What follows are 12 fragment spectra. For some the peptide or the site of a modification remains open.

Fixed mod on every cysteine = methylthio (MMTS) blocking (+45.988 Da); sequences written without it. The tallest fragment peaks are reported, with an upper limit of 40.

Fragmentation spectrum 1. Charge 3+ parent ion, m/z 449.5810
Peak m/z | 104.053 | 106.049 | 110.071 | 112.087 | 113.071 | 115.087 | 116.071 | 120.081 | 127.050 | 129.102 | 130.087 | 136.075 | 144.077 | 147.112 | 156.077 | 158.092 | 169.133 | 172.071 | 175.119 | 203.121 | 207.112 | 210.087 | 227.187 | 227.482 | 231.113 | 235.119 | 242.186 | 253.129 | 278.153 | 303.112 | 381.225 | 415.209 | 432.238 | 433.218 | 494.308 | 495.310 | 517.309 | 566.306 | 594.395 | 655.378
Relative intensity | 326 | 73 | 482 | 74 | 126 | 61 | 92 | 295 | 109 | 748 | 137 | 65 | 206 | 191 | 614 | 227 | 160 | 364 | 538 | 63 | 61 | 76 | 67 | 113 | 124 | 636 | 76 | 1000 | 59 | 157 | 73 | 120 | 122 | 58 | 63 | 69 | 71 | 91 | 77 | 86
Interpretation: unassigned

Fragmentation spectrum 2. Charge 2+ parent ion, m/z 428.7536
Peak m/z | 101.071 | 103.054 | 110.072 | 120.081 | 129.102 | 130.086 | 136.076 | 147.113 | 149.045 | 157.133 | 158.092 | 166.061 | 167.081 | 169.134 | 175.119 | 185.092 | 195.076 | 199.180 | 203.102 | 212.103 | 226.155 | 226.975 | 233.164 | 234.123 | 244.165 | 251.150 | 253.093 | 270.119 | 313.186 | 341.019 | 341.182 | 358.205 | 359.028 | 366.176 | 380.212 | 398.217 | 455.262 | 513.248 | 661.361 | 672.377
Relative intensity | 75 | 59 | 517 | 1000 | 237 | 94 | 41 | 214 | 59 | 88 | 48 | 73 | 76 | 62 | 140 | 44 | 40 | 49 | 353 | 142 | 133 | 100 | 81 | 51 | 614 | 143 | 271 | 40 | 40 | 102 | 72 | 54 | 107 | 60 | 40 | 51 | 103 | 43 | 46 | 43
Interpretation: none found

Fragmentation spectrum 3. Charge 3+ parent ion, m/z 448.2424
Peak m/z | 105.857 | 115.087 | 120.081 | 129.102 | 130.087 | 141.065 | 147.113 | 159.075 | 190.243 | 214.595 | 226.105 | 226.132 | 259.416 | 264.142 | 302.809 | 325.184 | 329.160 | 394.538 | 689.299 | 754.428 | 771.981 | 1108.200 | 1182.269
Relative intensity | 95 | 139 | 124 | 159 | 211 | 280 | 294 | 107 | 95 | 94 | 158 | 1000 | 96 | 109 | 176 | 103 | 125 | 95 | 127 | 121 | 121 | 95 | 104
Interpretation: not identified

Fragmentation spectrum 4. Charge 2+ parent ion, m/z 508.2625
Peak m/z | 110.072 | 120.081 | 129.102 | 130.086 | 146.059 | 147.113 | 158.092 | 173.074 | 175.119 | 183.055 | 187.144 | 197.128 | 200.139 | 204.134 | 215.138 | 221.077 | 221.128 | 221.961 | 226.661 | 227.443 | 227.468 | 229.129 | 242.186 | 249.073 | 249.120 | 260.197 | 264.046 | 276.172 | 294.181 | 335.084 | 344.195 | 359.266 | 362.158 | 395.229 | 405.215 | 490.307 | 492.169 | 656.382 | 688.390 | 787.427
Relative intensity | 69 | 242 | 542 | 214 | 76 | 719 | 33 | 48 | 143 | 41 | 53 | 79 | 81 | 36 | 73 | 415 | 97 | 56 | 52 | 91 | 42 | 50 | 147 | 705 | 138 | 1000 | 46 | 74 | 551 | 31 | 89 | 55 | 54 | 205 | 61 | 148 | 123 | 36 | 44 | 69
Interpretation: no peptide assigned

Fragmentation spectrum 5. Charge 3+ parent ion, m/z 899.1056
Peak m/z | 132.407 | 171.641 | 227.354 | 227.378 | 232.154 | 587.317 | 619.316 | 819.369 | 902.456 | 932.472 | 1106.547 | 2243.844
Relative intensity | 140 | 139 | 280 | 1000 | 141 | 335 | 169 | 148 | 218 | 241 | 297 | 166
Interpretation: SADFVVEAIGDDVGTLGFSVEGPSQAK (weak, 60%) or another sequence or form (weak, 40%)
Peaks accounted for:
587.317,y(6)+
902.456,y(9)+
1106.547,y(11)+
932.472,b(9)+

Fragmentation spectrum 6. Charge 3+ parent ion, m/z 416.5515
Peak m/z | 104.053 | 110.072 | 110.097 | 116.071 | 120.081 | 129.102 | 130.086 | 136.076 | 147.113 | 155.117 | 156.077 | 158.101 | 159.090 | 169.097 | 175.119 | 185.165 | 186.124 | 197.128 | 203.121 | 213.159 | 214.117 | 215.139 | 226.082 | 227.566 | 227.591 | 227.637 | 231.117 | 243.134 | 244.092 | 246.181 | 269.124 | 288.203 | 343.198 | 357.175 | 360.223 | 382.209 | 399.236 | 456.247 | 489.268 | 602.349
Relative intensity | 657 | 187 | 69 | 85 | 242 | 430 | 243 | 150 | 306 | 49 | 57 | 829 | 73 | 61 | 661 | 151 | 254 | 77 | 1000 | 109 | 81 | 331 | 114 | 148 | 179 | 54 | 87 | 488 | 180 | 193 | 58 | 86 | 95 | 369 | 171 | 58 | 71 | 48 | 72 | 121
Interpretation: unassigned

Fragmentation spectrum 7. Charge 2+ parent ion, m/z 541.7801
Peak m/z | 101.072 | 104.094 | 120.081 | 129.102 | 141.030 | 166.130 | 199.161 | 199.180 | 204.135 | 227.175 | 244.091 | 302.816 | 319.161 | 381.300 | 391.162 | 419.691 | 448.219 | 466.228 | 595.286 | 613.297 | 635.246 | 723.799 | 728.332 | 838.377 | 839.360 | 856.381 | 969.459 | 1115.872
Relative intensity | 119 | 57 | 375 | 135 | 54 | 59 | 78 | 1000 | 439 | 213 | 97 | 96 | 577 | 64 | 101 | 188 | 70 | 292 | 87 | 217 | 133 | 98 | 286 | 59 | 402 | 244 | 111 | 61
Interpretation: LLQRCFEK (weak, 55%) or another sequence or form (weak, 45%)
Peaks accounted for:
728.332,y(5)+
856.381,y(6)+
969.459,y(7)+
227.175,b(2)+
129.102,y(1)-H2O+
838.377,y(6)-H2O+
839.360,y(6)-NH3+
419.691,y(6)-H2O++
199.180,a(2)+
101.072,Imm-Q
120.081,Imm-F

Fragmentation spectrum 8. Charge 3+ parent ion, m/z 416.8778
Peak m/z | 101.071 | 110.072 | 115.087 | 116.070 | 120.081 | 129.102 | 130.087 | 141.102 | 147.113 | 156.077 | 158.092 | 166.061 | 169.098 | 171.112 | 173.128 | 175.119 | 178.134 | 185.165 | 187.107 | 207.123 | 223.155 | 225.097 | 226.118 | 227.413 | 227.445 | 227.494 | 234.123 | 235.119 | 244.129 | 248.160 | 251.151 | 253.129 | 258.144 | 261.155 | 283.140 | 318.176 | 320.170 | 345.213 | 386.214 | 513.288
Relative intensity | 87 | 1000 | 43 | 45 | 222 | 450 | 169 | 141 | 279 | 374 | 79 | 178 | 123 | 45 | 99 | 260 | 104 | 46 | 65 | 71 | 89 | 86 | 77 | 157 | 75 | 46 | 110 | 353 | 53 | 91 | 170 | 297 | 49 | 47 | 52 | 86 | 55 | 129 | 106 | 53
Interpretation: none found

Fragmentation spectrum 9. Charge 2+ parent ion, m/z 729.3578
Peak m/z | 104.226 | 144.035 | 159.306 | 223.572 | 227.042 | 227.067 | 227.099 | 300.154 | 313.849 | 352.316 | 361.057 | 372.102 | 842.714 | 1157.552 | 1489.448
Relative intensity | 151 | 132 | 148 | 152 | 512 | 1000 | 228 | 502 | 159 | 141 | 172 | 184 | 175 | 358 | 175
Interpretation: unidentified

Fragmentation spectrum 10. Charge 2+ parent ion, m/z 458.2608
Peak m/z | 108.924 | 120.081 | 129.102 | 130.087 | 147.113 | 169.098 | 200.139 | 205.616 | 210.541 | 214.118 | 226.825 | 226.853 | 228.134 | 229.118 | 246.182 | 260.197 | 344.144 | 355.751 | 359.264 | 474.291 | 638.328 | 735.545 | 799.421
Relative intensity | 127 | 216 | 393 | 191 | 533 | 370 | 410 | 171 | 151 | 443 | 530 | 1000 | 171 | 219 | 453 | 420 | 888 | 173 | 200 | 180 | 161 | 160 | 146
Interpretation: VNIDDLVK (strong, 95%)
Peaks accounted for:
147.113,y(1)+
246.182,y(2)+
359.264,y(3)+
474.291,y(4)+
214.118,b(2)+
129.102,y(1)-H2O+
130.087,y(1)-NH3+
799.421,y(7)-NH3+
344.144,int(IDD)

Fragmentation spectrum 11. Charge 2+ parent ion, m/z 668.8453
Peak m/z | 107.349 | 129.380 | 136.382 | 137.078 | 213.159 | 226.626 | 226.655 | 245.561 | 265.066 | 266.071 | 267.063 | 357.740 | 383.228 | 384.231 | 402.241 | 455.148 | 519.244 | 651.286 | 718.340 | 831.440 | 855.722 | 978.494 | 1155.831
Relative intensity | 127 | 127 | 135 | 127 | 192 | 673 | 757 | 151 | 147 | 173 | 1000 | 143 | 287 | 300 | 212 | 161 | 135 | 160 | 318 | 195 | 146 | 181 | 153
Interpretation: TGSIFLAQTQDR (strong, 85%) or another sequence or form (very weak, 15%)
Peaks accounted for:
519.244,y(4)+
718.340,y(6)+
831.440,y(7)+
978.494,y(8)+

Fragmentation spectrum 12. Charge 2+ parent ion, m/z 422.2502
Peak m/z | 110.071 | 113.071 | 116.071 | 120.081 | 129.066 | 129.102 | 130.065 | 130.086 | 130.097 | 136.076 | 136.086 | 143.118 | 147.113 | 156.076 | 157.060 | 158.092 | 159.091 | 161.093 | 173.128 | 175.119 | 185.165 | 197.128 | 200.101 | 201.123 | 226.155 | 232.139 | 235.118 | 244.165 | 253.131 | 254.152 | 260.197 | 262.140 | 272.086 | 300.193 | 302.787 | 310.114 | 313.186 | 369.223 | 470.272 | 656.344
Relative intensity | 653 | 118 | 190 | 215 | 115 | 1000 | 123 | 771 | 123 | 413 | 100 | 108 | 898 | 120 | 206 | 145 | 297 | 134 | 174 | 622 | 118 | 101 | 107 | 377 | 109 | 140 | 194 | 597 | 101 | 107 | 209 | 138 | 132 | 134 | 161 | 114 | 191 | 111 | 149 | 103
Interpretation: no peptide assigned

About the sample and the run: In terms of species, the sample is from Homo sapiens. Recorded for this sample: strain: HEK293T; material: whole-cell lysate; extract: none (whole-cell digest); pool: Control-PEROXO and HA-PEROXO cells combined, high pH fractionated. Digestion protease: trypsin. Source instrument: Q Exactive HF-X.